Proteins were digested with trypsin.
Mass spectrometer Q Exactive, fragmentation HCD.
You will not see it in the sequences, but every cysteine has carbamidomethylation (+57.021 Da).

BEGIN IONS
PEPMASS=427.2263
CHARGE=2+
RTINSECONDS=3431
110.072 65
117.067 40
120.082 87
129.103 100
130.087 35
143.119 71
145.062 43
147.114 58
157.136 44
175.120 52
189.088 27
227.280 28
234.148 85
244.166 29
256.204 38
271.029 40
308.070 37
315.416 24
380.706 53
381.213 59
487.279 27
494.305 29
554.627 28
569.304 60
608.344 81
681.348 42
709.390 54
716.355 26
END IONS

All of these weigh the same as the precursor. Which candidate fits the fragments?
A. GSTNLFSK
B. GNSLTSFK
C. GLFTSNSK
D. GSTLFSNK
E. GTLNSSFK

Which one? A, GSTNLFSK. b and y ions matched: 7 for A, 2 for B, 2 for C, 4 for D and 2 for E.

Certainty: confident, 99%
Peak assignments: 147.11 (y1); 234.15 (y2); 381.21 (y3); 494.31 (y4); 608.34 (y5); 709.39 (y6); 145.06 (b2); 129.10 (y1-18); 130.09 (y1-17); 117.07 (a2); 189.09 (internal ST); 120.08 (imm(F))